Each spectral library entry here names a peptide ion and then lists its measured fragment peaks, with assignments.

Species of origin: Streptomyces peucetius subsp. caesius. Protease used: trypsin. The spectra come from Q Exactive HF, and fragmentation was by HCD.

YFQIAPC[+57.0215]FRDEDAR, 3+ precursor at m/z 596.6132
129.066 [3]
129.102 [10]
130.066 [3]
130.087 [2]
136.076 [66] Imm-Y
136.088 [2]
141.102 [7] internal AP-CO
157.134 [2]
158.093 [5] y1-NH3
165.102 [5]
169.098 [4] internal AP
173.129 [8]
175.119 [24] y1
183.149 [2]
187.072 [3] internal DA
196.145 [6]
197.129 [6]
197.165 [5]
201.124 [2]
214.156 [6] internal QI-CO
229.130 [4] y2-NH3
235.119 [3]
238.123 [2]
242.151 [4] internal QI
243.136 [3]
244.167 [2]
246.156 [100] y2
276.133 [7] internal FQ
283.145 [33] a2
283.180 [2]
295.176 [2]
300.158 [2]
301.528 [3]
311.140 [6] b2
328.164 [2]
356.219 [4]
361.186 [3] y3
389.174 [4]
439.196 [5] b3
460.251 [3]
484.311 [2]
487.227 [3]
490.223 [5] y4
569.404 [5]
574.744 [3] y9-NH3^2+
579.390 [2]
583.257 [9] y9^2+
618.776 [14] y10^2+
634.335 [2]
646.333 [3]
657.334 [4]
675.319 [15] y11^2+
678.407 [2]
730.837 [7] y12-NH3^2+
739.345 [9] y12^2+
813.379 [3]
920.357 [8]
991.393 [11]
1104.475 [12]
1148.477 [3] y9-NH3
1215.518 [5]
1216.503 [3]
1232.541 [12]
1379.595 [2]
Probability correct: 99%

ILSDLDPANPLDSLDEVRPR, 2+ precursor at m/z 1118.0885
169.097 [3] internal PA
175.119 [6] y1
199.181 [3] a2
224.162 [4]
227.176 [3] b2
245.113 [2]
255.146 [2] y2-NH3
272.172 [8] y2
276.167 [9]
283.140 [7] internal PAN
301.519 [2]
316.150 [2] internal LSD
428.273 [3] y3
429.237 [3] b4
431.177 [3] internal SDLD
486.269 [2]
492.237 [3]
527.343 [6] y4
544.264 [2]
608.303 [7] internal PANPLD
639.349 [3] y5-NH3
641.318 [2] internal PLDSLD
648.850 [5] y11^2+
656.386 [16] y5
657.373 [5]
743.891 [2]
780.905 [3] y14-H2O^2+
781.410 [5] y14-NH3^2+
789.916 [100] y14^2+
815.425 [2]
825.440 [2] b8
903.976 [6] y16^2+
922.450 [3] b9-NH3
923.452 [4]
939.469 [3] b9
953.511 [4] y8-H2O
954.502 [4] y8-NH3
971.528 [19] y8
1023.568 [2]
1033.532 [4]
1034.062 [2]
1049.532 [2]
1069.534 [2] y9-NH3
1109.068 [2] prec-H2O^2+
1109.581 [4] prec-NH3^2+
1177.551 [2]
1178.552 [2]
1236.651 [2] a12
1264.637 [4] b12
1265.607 [3]
1279.672 [5] y11-NH3
1296.679 [4] y11
1307.662 [2]
1363.721 [3]
1421.691 [2]
1423.705 [2]
1507.710 [2]
1508.712 [3]
1509.734 [2]
1561.790 [3] b15-H2O
1578.817 [2] y14
1579.802 [3] b15
1676.857 [2]
1704.846 [2]
Probability correct: 99%